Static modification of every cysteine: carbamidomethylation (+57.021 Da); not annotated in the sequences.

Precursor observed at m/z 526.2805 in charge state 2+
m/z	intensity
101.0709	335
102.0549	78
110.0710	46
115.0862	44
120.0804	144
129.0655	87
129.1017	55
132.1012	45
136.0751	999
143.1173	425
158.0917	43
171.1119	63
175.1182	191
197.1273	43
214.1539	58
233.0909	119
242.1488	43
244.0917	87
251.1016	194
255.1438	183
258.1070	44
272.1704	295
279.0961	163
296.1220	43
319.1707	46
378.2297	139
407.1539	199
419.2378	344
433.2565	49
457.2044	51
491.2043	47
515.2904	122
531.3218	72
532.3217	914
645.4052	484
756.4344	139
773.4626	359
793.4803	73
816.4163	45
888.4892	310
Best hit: YDQILFPR
Posterior probability: 0.99
Alternative assignments: none
Modifications: none | Intensity explained: 78% | Protein match: Uncharacterized protein LOC116307677 (LOC116307677, A0A6P8J7L6) | Position in protein: 120-127 | Measured neutral mass: 1050.546 Da | Residues the ladder does not order: none
Peak identities: imm Y = 136.08 | y4 = 532.32 | y5 = 645.41 | y6 = 773.46 | y3 = 419.24 | imm Q = 101.07 | y7 = 888.49 | y2 = 272.17 | b3 = 407.15 | a2 = 251.10 | y1 = 175.12 | y2-NH3 = 255.14 | b2 = 279.10 | imm F = 120.08 | y6-NH3 = 756.43 | y4-NH3 = 515.29 | internal DQ = 244.09 | internal QI-CO = 214.15 | y1-NH3 = 158.09 | internal QI = 242.15

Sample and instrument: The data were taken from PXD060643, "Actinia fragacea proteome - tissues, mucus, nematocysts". The material is from Actinia fragacea. For digestion, trypsin was used. Precursors were fragmented using HCD; instrument: Q Exactive HF.